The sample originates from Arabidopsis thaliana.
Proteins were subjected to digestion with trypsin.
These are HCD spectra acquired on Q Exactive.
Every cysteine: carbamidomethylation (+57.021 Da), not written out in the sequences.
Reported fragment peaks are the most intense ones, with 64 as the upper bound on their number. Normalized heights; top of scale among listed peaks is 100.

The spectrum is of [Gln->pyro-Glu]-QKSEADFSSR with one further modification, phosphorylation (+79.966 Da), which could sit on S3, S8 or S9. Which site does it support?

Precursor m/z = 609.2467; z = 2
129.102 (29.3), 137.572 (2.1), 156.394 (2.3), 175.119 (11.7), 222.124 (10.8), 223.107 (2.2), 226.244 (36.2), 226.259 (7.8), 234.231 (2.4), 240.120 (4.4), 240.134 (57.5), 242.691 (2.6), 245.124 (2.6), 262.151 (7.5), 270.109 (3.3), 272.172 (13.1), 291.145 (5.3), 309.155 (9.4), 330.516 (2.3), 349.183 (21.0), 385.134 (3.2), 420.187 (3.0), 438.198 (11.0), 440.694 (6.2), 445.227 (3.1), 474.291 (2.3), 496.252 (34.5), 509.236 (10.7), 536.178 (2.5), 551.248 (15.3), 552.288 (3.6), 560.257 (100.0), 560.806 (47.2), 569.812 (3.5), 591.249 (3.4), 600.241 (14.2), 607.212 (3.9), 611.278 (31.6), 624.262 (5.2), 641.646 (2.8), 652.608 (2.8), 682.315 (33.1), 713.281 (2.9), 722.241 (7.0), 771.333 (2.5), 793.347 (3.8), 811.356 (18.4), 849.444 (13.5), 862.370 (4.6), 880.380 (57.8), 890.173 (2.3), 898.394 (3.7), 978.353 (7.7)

The site turns out to be S3: [Gln->pyro-Glu]-QKS[Phospho]EADFSSR. Checked against y4 at 496.252, y5 at 611.278 and y6 at 682.315: S3 fits, no fit for S8. Localization to S3 is in line with y4 at 496.252, y5 at 611.278 and y6 at 682.315; localization to S9 is not.

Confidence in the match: confident
Assigned peaks: 175.119 y1, 222.124 b2-H2O, 223.107 b2-NH3, 240.134 b2, 245.124 y2-NH3, 262.151 y2, 309.155 b3-H3PO4, 349.183 y3, 438.198 b4-H3PO4, 440.694 y8-H3PO4(2+), 496.252 y4, 509.236 b5-H3PO4, 536.178 b4, 560.257 precursor-H3PO4(2+), 600.241 precursor-H2O(2+), 607.212 b5, 611.278 y5, 624.262 b6-H3PO4, 682.315 y6, 722.241 b6, 771.333 b7-H3PO4, 793.347 y7-H2O, 811.356 y7, 880.380 y8-H3PO4, 978.353 y8